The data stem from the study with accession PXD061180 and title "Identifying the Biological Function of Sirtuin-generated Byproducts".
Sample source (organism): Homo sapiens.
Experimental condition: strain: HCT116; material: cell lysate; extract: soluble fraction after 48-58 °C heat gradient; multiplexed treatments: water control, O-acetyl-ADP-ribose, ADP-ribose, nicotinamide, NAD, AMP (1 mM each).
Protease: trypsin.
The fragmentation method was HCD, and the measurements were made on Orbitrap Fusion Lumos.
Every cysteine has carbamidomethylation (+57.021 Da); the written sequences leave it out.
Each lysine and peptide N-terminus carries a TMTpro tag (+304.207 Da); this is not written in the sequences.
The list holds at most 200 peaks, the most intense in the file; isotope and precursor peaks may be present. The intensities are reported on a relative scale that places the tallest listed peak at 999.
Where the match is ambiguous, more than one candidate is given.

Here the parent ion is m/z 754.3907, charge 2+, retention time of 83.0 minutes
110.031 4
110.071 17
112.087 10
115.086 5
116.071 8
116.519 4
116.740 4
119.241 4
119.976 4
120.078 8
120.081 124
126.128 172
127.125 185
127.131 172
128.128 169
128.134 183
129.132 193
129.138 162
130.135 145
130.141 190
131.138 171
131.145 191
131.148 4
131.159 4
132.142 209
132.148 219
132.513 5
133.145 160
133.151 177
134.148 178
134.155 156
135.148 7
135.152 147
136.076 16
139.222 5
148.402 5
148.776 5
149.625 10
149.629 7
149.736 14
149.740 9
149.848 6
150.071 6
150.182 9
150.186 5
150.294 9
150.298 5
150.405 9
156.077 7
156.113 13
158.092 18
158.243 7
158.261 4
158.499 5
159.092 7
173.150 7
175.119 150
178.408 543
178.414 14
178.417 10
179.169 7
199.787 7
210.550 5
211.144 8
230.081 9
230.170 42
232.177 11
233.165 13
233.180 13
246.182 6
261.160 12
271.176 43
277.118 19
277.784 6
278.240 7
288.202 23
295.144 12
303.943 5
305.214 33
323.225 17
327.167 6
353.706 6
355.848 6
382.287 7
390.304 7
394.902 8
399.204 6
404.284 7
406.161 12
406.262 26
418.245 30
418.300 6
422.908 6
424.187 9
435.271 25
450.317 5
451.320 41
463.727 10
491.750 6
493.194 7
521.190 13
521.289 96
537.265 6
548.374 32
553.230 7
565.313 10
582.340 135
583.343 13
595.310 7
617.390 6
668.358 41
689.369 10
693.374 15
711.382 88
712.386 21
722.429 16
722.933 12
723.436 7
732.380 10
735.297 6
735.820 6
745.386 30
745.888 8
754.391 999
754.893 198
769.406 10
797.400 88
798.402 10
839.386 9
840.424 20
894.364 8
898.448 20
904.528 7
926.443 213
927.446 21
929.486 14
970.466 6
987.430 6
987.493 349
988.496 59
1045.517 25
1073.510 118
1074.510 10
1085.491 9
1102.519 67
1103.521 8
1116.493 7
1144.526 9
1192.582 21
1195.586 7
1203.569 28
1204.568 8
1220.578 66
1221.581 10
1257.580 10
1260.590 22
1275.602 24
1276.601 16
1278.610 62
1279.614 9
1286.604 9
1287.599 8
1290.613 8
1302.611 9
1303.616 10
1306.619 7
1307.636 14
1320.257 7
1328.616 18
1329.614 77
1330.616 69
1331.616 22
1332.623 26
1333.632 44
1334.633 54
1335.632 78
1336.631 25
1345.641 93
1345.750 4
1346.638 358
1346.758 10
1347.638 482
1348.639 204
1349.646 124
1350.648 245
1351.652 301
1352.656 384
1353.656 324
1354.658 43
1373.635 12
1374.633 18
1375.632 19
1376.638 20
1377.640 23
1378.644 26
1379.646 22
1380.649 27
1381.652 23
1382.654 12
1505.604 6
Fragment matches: 175.119: y1 | 288.202: y2 | 435.271: y3 | 582.340: y4 | 711.382: y5 | 840.424: y6 | 987.493: y7 | 1102.519: y8 | 406.262: b1 | 521.289: b2 | 668.358: b3 | 797.400: b4 | 926.443: b5 | 1073.510: b6 | 1220.578: b7 | 158.092: y1-NH3 | 271.176: y2-NH3 | 418.245: y3-NH3 | 565.313: y4-NH3 | 693.374: y5-H2O | 970.466: y7-NH3 | 1085.491: y8-NH3 | 769.406: a4 | 898.448: a5 | 1045.517: a6 | 1192.582: a7 | 745.386: p-H2O^2 | 754.391: p^2 | 406.161: int. FEE | 424.187: int. EFF | 521.190: int. DFEE | 553.230: int. FEEF | 112.087: immonium R-NH3 | 120.081: immonium F | 305.214: intact tag | 126.128: reporter | 127.125: reporter | 127.131: reporter | 128.128: reporter | 128.134: reporter | 129.132: reporter | 129.138: reporter | 130.135: reporter | 130.141: reporter | 131.138: reporter | 131.145: reporter | 131.148: reporter | 132.142: reporter | 132.148: reporter | 133.145: reporter | 133.151: reporter | 134.148: reporter | 134.155: reporter | 135.148: reporter | 135.152: reporter | 583.343: y4+i | 712.386: y5+i | 745.888: p-H2O^2+i | 754.893: p^2+i | 798.402: b4+i | 927.446: b5+i | 988.496: y7+i | 1074.510: b6+i | 1103.521: y8+i | 1221.581: b7+i
Peptide call: TDFEEFFLR
Confidence: high
Other contenders: nothing close
Chemical formula: C65[13C]7H103N13[15N]2O20
Monoisotopic mass: 1506.7679 Da
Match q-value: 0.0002
Protein: Ubiquinol-cytochrome c reductase complex assembly factor 1 (UQCC1, Q9NVA1)
Location: 128-136
Neutral mass: 1506.767 Da